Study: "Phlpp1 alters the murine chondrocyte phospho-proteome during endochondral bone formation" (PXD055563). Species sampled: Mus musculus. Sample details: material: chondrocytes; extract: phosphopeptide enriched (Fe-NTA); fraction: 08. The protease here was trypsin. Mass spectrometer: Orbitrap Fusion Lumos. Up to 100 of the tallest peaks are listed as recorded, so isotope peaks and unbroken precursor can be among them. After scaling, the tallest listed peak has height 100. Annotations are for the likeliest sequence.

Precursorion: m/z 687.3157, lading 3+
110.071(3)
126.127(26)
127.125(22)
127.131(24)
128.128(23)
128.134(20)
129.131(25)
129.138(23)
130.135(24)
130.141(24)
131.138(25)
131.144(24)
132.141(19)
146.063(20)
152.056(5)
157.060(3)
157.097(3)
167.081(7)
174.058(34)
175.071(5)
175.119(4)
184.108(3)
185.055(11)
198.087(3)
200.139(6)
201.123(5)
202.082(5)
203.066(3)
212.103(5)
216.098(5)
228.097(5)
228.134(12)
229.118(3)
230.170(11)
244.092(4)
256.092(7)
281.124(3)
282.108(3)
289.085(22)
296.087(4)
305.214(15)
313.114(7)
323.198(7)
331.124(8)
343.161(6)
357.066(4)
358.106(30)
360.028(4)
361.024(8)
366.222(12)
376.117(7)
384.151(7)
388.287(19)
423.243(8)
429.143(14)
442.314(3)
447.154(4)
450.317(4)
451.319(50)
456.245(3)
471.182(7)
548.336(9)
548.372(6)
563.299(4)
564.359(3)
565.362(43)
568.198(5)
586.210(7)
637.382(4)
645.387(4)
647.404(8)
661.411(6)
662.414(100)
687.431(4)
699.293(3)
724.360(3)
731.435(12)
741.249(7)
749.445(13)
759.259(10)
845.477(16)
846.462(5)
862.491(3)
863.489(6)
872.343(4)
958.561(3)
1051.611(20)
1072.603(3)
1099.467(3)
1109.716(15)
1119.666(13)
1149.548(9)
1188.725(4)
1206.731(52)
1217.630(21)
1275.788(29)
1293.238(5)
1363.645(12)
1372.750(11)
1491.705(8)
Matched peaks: y3 at 662.41, y1 at 451.32, y2 at 565.36, b1 at 174.06, b3-H2O at 358.11, tag reporter at 126.13, tag reporter at 131.14, tag reporter at 129.13, tag reporter at 130.14, tag reporter at 130.14, tag reporter at 131.14, tag reporter at 127.13, tag reporter at 129.14, tag reporter at 128.13, b2 at 289.09, tag reporter at 127.13, a1 at 146.06, tag reporter at 128.13, tag reporter at 132.14, y5-H2O at 845.48, whole tag at 305.21, b4-H2O at 429.14, y4 at 749.45, y4-H2O^2 at 366.22, y4-H2O at 731.44, int(IN) at 228.13, int(DS-H2O) at 185.06, b7-H3PO4 at 759.26, y2-NH3 at 548.34, y5-H2O^2 at 423.24, b3 at 376.12, y3-NH3^2 at 323.20, y5 at 863.49, int(DIN) at 343.16, int(IN-CO) at 200.14, y5-NH3 at 846.46, int(PN) at 212.10, int(DS-CO) at 175.07, int(QD-CO) at 216.10, int(DI-CO) at 201.12, int(NS) at 202.08, b8-H3PO4 at 872.34, int(QD) at 244.09, b4 at 447.15, y3-NH3 at 645.39, int(DS) at 203.07, y7-H2O at 1072.60, int(PN-CO) at 184.11, int(DINL) at 456.25, b10-H3PO4 at 1099.47, y6-H2O at 958.56, int(DI) at 229.12
Proposed sequence: (+42.01)-MDSAS(+79.97)QDINLNSPNK(+304.21), probability 55% or (+42.01)-MDSASQDINLNS(+79.97)PNK(+304.21), probability 45%
Source protein: Tumor protein D54 (Tpd52l2, Q9CYZ2)